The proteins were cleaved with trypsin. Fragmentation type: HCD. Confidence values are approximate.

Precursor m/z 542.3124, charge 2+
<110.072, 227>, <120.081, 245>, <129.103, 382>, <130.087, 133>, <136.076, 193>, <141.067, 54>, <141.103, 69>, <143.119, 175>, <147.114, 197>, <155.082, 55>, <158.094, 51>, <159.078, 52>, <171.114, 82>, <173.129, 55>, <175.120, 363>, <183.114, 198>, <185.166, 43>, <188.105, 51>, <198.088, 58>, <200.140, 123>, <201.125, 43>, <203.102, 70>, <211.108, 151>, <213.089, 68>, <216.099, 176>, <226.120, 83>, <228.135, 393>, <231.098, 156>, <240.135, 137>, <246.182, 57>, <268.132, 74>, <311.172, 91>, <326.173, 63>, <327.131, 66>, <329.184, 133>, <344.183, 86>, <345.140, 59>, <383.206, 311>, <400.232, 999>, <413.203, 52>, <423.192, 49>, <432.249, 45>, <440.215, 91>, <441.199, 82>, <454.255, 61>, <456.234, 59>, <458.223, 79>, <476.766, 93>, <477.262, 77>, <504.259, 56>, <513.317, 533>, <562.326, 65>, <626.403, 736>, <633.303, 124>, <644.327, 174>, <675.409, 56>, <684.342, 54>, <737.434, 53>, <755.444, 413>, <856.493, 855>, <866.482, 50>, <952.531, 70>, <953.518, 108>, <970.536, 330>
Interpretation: INTELIPQR (confidence 50%) / INTEIIPQR (confidence 50%)
These differ only by I and L, which have the same mass.
Observed mass: 1082.610 Da
Peaks accounted for, assuming the first: 175.120 -> y1+ +R, 400.232 -> y3+ +PQ, 513.317 -> y4+ +I, 626.403 -> y5+ +L, 755.444 -> y6+ +E, 856.493 -> y7+ +T, 970.536 -> y8+ +N, 228.135 -> b2+ +IN, 329.184 -> b3+ +T, 458.223 -> b4+ +E, 158.094 -> y1-NH3+, 383.206 -> y3-NH3+, 737.434 -> y6-H2O+, 952.531 -> y8-H2O+, 953.518 -> y8-NH3+, 476.766 -> y8-H2O++, 477.262 -> y8-NH3++, 211.108 -> b2-NH3+, 311.172 -> b3-H2O+, 440.215 -> b4-H2O+, 441.199 -> b4-NH3+, 200.140 -> a2+, 188.105 -> internal NT-CO, 198.088 -> internal NT-H2O, 203.102 -> internal TE-CO, 213.089 -> internal TE-H2O, 216.099 -> internal NT, 226.120 -> internal PQ, 231.098 -> internal TE, 326.173 -> internal TEL-H2O, 327.131 -> internal NTE-H2O, 344.183 -> internal TEL, 345.140 -> internal NTE